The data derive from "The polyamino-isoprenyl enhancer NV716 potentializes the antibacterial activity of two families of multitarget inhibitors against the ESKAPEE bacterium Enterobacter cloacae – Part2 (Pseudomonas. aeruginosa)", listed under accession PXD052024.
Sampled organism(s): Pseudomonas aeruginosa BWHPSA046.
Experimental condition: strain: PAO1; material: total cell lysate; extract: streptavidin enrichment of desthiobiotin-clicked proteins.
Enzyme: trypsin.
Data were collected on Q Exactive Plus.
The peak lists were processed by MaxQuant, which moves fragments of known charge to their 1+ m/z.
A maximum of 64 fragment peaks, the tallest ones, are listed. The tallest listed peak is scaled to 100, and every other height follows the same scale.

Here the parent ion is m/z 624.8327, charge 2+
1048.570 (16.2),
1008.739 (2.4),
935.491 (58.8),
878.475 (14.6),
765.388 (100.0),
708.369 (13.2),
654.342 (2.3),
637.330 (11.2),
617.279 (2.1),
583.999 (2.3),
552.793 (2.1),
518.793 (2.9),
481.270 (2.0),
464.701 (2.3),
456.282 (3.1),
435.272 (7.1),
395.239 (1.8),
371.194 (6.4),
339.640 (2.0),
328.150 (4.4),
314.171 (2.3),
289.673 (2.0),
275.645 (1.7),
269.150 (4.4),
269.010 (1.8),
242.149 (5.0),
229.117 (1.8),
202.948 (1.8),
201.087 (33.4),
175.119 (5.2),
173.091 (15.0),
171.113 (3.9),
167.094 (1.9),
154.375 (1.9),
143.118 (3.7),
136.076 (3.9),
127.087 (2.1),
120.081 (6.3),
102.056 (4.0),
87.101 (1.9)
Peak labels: y1 175.119, y3 435.272, y5 637.330, y6 708.369, y7 765.388, y8 878.475, y9 935.491, y10 1048.570, b2 201.087, b3 314.171, b4 371.194, a2 173.091, int(LG-CO) 143.118, int(LG) 171.113, int(DL) 229.117, int(LGA) 242.149, immonium E 102.056, immonium F 120.081
Likeliest peptide: AELGLGASDLFR
Confidence in the match: 0.99
Elemental formula: C55H89N15O18
Theoretical neutral mass: 1247.6510 Da
Share of listed intensity explained: 85%
Bond coverage: 8 of 11
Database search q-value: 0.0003
Organism: Pseudomonas aeruginosa